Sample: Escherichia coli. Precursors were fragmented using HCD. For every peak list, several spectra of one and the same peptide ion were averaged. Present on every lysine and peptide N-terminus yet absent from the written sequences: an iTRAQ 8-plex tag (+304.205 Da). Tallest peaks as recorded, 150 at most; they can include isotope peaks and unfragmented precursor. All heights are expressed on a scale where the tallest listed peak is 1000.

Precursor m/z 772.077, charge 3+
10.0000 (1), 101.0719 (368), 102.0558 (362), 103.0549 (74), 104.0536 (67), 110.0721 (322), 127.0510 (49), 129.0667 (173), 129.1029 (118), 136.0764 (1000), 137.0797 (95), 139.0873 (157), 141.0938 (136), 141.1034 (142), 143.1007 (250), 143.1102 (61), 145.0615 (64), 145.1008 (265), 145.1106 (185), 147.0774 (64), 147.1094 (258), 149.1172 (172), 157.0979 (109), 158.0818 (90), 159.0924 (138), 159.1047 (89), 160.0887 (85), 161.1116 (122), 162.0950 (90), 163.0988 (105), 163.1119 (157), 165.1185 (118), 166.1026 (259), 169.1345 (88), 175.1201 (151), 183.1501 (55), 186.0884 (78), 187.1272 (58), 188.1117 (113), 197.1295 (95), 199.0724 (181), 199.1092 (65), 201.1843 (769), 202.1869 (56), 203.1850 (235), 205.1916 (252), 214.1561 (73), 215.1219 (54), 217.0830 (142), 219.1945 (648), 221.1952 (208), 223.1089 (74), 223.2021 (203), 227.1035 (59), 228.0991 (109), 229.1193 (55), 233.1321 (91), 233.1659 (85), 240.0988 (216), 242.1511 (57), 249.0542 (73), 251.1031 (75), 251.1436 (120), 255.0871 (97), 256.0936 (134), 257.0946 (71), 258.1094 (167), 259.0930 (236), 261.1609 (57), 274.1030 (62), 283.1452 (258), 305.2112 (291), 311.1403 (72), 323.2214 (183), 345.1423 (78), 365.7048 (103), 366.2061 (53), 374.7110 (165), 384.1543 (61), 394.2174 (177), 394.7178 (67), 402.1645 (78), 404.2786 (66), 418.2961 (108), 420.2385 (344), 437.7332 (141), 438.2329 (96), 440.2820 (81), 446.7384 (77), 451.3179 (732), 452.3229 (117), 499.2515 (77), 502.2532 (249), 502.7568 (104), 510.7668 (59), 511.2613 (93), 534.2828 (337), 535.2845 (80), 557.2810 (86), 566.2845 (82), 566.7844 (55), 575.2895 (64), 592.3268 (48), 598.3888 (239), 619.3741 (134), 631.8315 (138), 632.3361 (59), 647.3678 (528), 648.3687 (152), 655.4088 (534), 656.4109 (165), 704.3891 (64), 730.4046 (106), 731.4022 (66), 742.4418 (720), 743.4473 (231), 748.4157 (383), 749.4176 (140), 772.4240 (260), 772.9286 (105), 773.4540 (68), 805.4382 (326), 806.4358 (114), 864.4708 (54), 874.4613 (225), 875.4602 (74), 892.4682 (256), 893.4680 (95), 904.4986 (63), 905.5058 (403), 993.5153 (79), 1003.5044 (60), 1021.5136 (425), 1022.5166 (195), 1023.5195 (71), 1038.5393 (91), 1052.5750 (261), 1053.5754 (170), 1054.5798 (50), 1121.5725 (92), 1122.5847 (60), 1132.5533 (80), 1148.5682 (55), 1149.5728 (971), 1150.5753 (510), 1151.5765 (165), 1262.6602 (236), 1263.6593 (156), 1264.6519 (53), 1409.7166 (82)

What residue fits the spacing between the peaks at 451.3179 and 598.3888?
The gap comes to 147.0709. The residue that fits is phenylalanine (F), residue mass 147.0684.

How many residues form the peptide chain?
Length: 15 residues.

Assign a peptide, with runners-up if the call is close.
DNLTGSEQIFYSGFK
Estimated probability: 99%

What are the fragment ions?
136.0764 imm Y, 1149.5728 b8, 451.3179 y1, 742.4418 y4, 655.4088 y3, 647.3678 b3, 1150.5753 b8 isotope, 1021.5136 b7, 905.5058 y5, 748.4157 b4, 101.0719 imm Q, 102.0558 imm E, 420.2385 b1, 534.2828 b2, 805.4382 b5, 305.2112 cleaved tag, 1052.5750 y6, 283.1452 int. FY-CO, 892.4682 b6, 598.3888 y2, 1262.6602 b9, 743.4473 y4 isotope, 874.4613 b6-H2O, 240.0988 int. EQ-H2O, 1022.5166 b7 isotope, 199.0724 int. SE-H2O, 1053.5754 y6 isotope, 258.1094 int. EQ, 656.4109 y3 isotope, 1151.5765 b8 2nd isotope, 1263.6593 b9 isotope, 648.3687 b3 isotope, 217.0830 int. SE, 749.4176 b4 isotope, 256.0936 int. GSE-H2O, 619.3741 a3, 452.3229 y1 isotope, 806.4358 b5 isotope, 730.4046 b4-H2O, 137.0797 imm Y isotope, 893.4680 b6 isotope, 511.2613 int. IFYS, 1121.5725 a8, 233.1659 int. IF-CO, 1409.7166 b10, 1132.5533 b8-NH3, 535.2845 b2 isotope, 993.5153 a7, 345.1423 int. SEQ, 402.1645 int. GSEQ, 251.1031 int. YS, 223.1089 int. YS-CO, 875.4602 b6-H2O isotope, 214.1561 int. QI-CO, 311.1403 int. FY, 1023.5195 b7 2nd isotope, 731.4022 b4-H2O isotope, 145.0615 int. GS, 274.1030 int. GSE, 1003.5044 b7-H2O, 1122.5847 a8 isotope, 632.3361 y14+++, 261.1609 int. IF, 242.1511 int. QI, 864.4708 a6, 1264.6519 b9 2nd isotope, 1054.5798 y6 2nd isotope, 127.0510 int. GS-H2O